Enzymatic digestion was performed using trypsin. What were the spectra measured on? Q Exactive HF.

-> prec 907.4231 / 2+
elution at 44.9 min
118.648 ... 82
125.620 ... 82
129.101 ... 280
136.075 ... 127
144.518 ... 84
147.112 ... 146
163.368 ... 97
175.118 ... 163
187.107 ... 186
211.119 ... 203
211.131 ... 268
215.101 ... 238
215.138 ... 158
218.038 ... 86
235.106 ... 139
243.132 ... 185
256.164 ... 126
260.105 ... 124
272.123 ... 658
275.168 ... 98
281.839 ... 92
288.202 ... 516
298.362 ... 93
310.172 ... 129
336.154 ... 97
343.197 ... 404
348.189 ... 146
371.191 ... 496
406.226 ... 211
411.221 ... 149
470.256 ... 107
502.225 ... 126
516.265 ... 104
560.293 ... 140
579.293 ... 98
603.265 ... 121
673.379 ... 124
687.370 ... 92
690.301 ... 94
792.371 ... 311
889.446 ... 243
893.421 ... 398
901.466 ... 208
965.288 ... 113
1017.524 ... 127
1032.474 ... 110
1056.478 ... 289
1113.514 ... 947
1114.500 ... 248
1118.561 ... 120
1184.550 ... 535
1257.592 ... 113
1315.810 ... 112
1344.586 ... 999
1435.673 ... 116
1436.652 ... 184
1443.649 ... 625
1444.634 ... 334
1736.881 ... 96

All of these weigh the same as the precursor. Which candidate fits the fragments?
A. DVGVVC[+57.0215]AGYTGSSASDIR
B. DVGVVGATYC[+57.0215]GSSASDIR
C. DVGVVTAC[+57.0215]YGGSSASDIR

DVGVVC[+57.0215]AGYTGSSASDIR, labeled A. How many b and y ions does each candidate match? 13 for A, 9 for B and 9 for C.

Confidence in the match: firm
Assigned peaks: 136.075 (imm(Y)) | 175.118 (y1) | 187.107 (a2) | 215.101 (b2) | 256.164 (int(VGV)) | 260.105 (int(VC[+57.0215])) | 272.123 (b3) | 288.202 (y2) | 343.197 (a4) | 371.191 (b4) | 470.256 (b5) | 792.371 (y8) | 893.421 (y9) | 1056.478 (y10) | 1113.514 (y11) | 1184.550 (y12) | 1344.586 (y13) | 1443.649 (y14)